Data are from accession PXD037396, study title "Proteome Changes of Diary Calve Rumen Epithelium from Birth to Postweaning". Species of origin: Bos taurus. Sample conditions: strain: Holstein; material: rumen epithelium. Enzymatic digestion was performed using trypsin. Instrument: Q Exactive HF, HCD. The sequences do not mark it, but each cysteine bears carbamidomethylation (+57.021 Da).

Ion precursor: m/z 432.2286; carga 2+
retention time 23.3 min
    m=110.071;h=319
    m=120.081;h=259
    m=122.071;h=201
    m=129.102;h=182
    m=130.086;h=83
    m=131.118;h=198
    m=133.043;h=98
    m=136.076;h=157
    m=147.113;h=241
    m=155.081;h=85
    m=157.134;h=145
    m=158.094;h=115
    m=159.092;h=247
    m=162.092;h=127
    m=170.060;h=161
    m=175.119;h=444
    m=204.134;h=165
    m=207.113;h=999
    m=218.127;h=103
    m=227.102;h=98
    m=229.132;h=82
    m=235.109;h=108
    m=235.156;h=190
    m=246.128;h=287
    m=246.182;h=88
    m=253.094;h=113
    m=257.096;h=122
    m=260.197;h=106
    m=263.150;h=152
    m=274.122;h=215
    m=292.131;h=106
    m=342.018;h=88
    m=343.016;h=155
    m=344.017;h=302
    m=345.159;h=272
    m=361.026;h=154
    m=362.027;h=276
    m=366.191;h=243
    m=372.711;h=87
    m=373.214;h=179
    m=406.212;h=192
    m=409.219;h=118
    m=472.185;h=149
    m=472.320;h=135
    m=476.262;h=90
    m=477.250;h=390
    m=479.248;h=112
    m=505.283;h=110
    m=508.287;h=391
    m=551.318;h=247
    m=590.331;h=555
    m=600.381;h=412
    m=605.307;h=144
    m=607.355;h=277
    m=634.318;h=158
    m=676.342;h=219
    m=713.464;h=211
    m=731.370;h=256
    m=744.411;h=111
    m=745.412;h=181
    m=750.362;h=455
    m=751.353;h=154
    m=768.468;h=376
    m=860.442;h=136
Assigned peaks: y(1) +K 147.113, y(2) +V 246.182, y(3) +C 406.212, y(4) +A 477.250, y(5) +L 590.331, y(6) +C 750.362, b(2) +LC 274.122, y(1)-H2O 129.102, y(1)-NH3 130.086, a(2) 246.128, C(cam) immonium 133.043
Best hit: LCLACVK
Match probability: 99%
PTMs: only the fixed ones | Molecular formula: C36H66N10O10S2 | Theoretical neutral mass: 862.4405 Da | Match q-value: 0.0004 | Protein: Interleukin-1 receptor antagonist protein (IL1RN, O77482) | Protein positions: 88-94 | Precursor neutral mass: 862.443 Da | Order not shown by the fragments: none
Another precursor seems to contribute: SFTPDHVVYAR (3+), giving y(1) 175.119, b(2) 235.109, y(3) 409.219, y(4) 508.287, y(5) 607.355, y(6) 744.411